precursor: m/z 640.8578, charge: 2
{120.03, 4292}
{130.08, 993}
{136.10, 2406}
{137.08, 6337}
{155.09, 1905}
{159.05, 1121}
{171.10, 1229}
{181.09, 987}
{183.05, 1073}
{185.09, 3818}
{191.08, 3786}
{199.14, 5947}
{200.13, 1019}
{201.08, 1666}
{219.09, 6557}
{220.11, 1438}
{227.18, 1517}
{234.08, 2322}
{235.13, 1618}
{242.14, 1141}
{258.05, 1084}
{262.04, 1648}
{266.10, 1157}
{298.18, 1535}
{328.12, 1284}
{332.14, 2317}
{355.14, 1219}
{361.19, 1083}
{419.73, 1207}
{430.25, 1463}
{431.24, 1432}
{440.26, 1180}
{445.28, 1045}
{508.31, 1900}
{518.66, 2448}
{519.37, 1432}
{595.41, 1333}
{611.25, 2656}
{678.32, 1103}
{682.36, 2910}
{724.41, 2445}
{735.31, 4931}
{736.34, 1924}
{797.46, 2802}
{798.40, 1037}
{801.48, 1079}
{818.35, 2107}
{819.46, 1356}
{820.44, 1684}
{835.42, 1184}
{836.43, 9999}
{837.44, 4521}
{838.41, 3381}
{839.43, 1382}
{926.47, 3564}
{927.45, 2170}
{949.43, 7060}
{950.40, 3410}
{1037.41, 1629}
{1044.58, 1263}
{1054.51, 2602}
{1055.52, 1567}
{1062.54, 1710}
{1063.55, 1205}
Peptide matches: {"LLQEDSSPLLR(+10.01)": 0.99}
Calculated monoisotopic mass: 1279.7011 Da; Precursor mass error: -0.1 ppm; Matched intensity: 23%; Cleavages seen: 8 of 10; Observed mass: 1279.701 Da
Assigned peaks:
185.09	y(1)
199.14	a(2)
227.18	b(2)
298.18	y(2)
355.14	b(3)
508.31	y(4)
595.41	y(5)
682.36	y(6)
797.46	y(7)
798.40	y(7) iso1
926.47	y(8)
927.45	y(8) iso1
1054.51	y(9)
1055.52	y(9) iso1

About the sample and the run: The sample under study is from Homo sapiens. Instrument of acquisition: Orbitrap Fusion. Fragments were measured at unit resolution, so match them within 0.5 m/z.